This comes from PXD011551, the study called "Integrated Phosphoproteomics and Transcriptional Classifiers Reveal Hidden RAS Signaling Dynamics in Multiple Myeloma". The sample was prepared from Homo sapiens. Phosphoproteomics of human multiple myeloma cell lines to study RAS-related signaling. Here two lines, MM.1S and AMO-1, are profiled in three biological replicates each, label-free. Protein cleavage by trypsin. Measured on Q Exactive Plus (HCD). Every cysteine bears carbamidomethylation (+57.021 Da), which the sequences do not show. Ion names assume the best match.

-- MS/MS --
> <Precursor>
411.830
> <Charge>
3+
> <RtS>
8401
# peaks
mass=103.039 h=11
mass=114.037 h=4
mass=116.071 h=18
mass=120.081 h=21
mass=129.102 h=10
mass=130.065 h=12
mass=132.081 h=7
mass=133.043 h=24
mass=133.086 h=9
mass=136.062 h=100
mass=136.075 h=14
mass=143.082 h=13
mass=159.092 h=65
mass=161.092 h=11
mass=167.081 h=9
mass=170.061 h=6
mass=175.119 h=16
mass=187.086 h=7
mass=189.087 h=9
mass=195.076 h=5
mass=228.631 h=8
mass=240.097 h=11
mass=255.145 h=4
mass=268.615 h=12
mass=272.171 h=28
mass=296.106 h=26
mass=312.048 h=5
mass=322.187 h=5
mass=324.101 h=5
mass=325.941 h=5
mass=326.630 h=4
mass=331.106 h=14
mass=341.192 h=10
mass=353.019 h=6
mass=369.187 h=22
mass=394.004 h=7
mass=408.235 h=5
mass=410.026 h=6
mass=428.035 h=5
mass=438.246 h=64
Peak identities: [(175.119, "y1 +R"), (272.171, "y2 +P"), (143.082, "b2 +AA"), (255.145, "y2-NH3"), (341.192, "y3-H3PO4"), (240.097, "b3-H2O"), (120.081, "immonium F"), (133.043, "immonium C(cam)")]
Candidate: AADVFMCS[Phospho]PR (confidence 90%)
Chemical formula: C48H77N14O18PS2
Matched intensity: 20%
Source protein: MLX-interacting protein (MLXIP, Q9HAP2)
Location: 2-11
Taxon: Homo sapiens
Observed mass: 1232.468 Da